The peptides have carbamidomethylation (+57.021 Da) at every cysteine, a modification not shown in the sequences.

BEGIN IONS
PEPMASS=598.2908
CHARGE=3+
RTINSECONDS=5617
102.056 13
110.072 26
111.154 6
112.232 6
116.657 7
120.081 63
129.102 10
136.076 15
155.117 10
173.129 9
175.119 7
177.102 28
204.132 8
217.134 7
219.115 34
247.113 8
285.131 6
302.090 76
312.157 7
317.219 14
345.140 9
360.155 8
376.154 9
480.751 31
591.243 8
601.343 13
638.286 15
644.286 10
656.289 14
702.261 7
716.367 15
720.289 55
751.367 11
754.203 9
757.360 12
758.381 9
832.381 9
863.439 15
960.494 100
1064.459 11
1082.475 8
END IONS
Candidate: M(+15.99)VETNELPFDFHLGK
Match confidence: 99%
Lower-ranked matches: nothing close
Mods: oxidation on M1
Precursor mass error: +0.2 ppm
Matched intensity: 64%
Residues whose order the peaks leave open: M1-V2, T4-N5, F11-H12, G14-K15
Fragment annotation: 102.056 Imm-E | 110.072 Imm-H | 120.081 Imm-F | 129.102 y1-H2O | 204.132 y2 | 219.115 a2 | 247.113 b2 | 312.157 b3-CH4SO | 317.219 y3 | 345.140 int ETN | 360.155 int PFD | 376.154 b3 | 480.751 y8++ | 591.243 b5 | 601.343 y5 | 644.286 int PFDFH | 656.289 b6-CH4SO | 716.367 y6 | 720.289 b6 | 863.439 y7 | 960.494 y8

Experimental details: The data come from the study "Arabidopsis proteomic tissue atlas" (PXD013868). This one is from Arabidopsis thaliana. Sample conditions: strain: Columbia-0; genotype: wild type. The digesting enzyme was trypsin. Instrument: Q Exactive HF, HCD.